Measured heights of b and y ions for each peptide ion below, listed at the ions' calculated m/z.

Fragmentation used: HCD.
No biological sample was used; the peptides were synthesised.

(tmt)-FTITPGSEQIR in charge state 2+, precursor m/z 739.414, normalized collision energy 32
175.119	41	y1
288.203	6	y2
377.239	59	b1
393.709	1	y7^2
416.262	25	y3
478.286	53	b2
545.304	3	y4
591.370	50	b3
632.336	3	y5
689.358	5	y6
692.418	100	b4
786.410	73	y7
846.492	8	b6
887.458	40	y8
933.524	9	b7
1000.542	25	y9
1062.567	19	b8
1101.590	54	y10
1190.625	17	b9
1303.710	12	b10

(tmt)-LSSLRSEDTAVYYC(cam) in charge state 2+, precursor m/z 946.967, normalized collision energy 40
179.048	100	y1
342.112	38	y2
343.254	17	b1
430.286	9	b2
501.793	10	b7^2
505.175	1	y3
517.318	12	b3
559.306	97	b8^2
609.830	40	b9^2
630.402	13	b4
645.349	69	b10^2
694.883	32	b11^2
776.414	8	b12^2
786.503	4	b5
857.946	1	b13^2
1002.578	3	b7
1117.605	22	b8
1218.653	5	b9
1289.690	10	b10
1388.758	4	b11

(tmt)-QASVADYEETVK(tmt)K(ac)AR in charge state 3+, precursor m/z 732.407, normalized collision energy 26
175.119	17	y1
246.156	3	y2
358.229	19	b1
387.263	3	y4^2
416.262	4	y3
429.266	7	b2
436.798	3	y5^2
487.321	19	y6^2
516.298	4	b3
551.843	19	y7^2
615.366	6	b4
616.364	2	y8^2
686.403	4	b5
697.896	100	y9^2
755.409	4	y10^2
790.928	3	y11^2
801.430	38	b6
840.462	3	y12^2
883.978	6	y13^2
890.480	5	b12^2
919.497	12	y14^2
964.494	2	b7
1011.051	10	b14^2
1093.536	3	b8
1222.579	2	b9

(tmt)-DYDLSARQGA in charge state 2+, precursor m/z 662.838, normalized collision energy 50
147.076	9	y2
275.135	4	y3
345.197	53	b1
431.236	6	y4
502.273	4	y5
508.260	17	b2
589.305	4	y6
623.287	100	b3
702.389	14	y7
736.371	14	b4
817.416	1	y8
823.404	9	b5
894.441	2	b6
980.480	4	y9

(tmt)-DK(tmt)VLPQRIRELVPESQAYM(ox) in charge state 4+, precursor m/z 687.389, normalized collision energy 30
166.053	100	y1
329.117	38	y2
345.197	8	b1
400.154	5	y3
432.612	1	b7^3
457.807	3	b4^2
522.340	1	b9^3
565.354	4	b10^3
603.049	4	b11^3
636.072	11	b12^3
648.414	1	b7^2
668.422	3	b13^3
682.366	1	y17^3
702.455	4	b2
711.437	15	b14^3
740.447	8	b15^3
783.134	47	b16^3
806.813	57	b17^3
861.167	20	b18^3
1209.715	3	b17^2

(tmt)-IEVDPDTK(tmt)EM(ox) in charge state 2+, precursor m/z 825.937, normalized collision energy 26
343.254	14	b1
472.297	13	b2
571.365	10	b3
678.892	6	b8^2
686.392	100	b4
743.414	26	b9^2
753.401	23	y4
898.472	29	b6
965.481	70	y6
1080.508	8	y7
1179.576	6	y8
1308.619	10	y9

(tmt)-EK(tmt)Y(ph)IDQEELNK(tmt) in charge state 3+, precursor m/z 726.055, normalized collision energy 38
358.739	9	b2^2
359.213	8	b1
376.276	44	y1
480.254	9	b3^2
490.319	37	y2
536.796	11	b4^2
594.309	100	b5^2
603.403	30	y3
658.339	17	b6^2
722.860	26	b7^2
732.445	24	y4
787.381	21	b8^2
843.923	5	b9^2
861.488	13	y5
900.945	4	b10^2
909.476	4	y10^2
989.547	24	y6
1104.573	7	y7
1187.611	12	b5
1217.657	3	y8

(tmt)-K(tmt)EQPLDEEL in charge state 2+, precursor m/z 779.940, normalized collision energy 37
132.102	3	y1
471.295	16	b4^2
527.837	18	b5^2
585.350	100	b6^2
587.428	6	b1
649.871	27	b7^2
714.393	17	b8^2
715.351	4	y6
716.471	9	b2
844.529	12	b3
941.582	1	b4
1054.666	2	b5
1169.693	3	b6

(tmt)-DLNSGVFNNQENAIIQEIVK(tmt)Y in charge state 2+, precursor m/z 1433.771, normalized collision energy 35
345.197	54	b1
458.281	28	b2
539.339	100	y2
572.324	48	b3
638.407	73	y3
659.356	30	b4
716.378	48	b5
751.492	47	y4
815.446	87	b6
880.534	34	y5
962.514	42	b7
1008.593	54	y6
1076.557	28	b8
1121.677	54	y7
1190.600	21	b9
1234.761	21	y8
1305.798	15	y9
1318.659	15	b10
1343.234	43	b20^2
1419.841	14	y10
1447.702	16	b11
1548.883	9	y11
1561.744	10	b12
1632.781	17	b13
1676.942	6	y12
1745.866	14	b14
1790.985	6	y13
1858.950	8	b15
1905.028	5	y14
1987.008	2	b16

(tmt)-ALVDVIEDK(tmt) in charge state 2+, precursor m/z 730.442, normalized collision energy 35
301.207	79	b1
376.276	8	y1
414.291	77	b2
513.360	47	b3
628.387	100	b4
727.455	20	b5
733.429	27	y4
832.498	51	y5
947.525	37	y6
1046.593	28	y7
1159.677	21	y8

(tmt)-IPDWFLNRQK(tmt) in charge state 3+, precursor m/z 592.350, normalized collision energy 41
330.721	3	y3^2
343.254	94	b1
376.276	30	y1
387.743	3	y4^2
440.307	2	b2
444.285	3	y5^2
504.334	25	y2
517.819	6	y6^2
555.334	66	b3
610.859	100	y7^2
636.359	3	b8^2
668.372	5	y8^2
700.388	1	b9^2
716.899	81	y9^2
741.413	21	b4
774.478	3	y4
888.482	9	b5
1001.566	2	b6
1034.631	2	y6
1115.609	1	b7
1220.710	2	y7
1432.790	1	y9

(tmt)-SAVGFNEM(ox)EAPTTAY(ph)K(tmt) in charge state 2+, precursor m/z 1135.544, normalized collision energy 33
317.202	22	b1
376.276	42	y1
388.239	50	b2
487.308	70	b3
544.329	27	b4
619.305	31	y2
690.343	25	y3
691.398	27	b5
791.390	22	y4
805.441	23	b6
892.438	8	y5
934.483	31	b7
989.491	100	y6
1060.528	53	y7
1081.519	12	b8
1189.570	8	y8
1210.561	19	b9
1281.598	25	b10
1336.606	6	y9
1465.648	2	y10
1479.699	4	b12
1579.691	3	y11
1580.746	3	b13
1783.781	4	y13

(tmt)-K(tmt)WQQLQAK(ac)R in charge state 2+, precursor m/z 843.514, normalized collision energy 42
175.119	100	y1
345.224	18	y2
416.262	20	y3
515.316	82	b4^2
544.320	17	y4
571.858	40	b5^2
587.428	75	b1
635.887	54	b6^2
657.404	23	y5
756.459	9	b8^2
773.507	22	b2
785.463	11	y6
901.566	28	b3
913.521	19	y7
1029.625	37	b4
1099.601	28	y8
1142.709	15	b5
1270.767	16	b6
1341.804	9	b7
1511.910	24	b8

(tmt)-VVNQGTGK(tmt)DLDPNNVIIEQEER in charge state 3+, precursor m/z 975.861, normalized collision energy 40
175.119	45	y1
304.162	33	y2
329.239	80	b1
428.307	33	b2
433.204	5	y3
542.350	25	b3
561.263	29	y4
621.882	6	b8^2
670.409	15	b4
679.396	35	b9^2
690.305	13	y5
727.430	10	b5
735.938	7	b10^2
793.451	68	b11^2
803.389	16	y6
828.478	6	b6
841.978	1	b12^2
885.499	6	b7
898.999	6	b13^2
916.473	27	y7
956.020	12	b14^2
1005.555	4	b15^2
1015.542	8	y8
1129.585	8	y9
1243.628	3	y10
1340.680	100	y11
1357.784	3	b9
1455.707	3	y12
1568.792	4	y13
1585.895	1	b11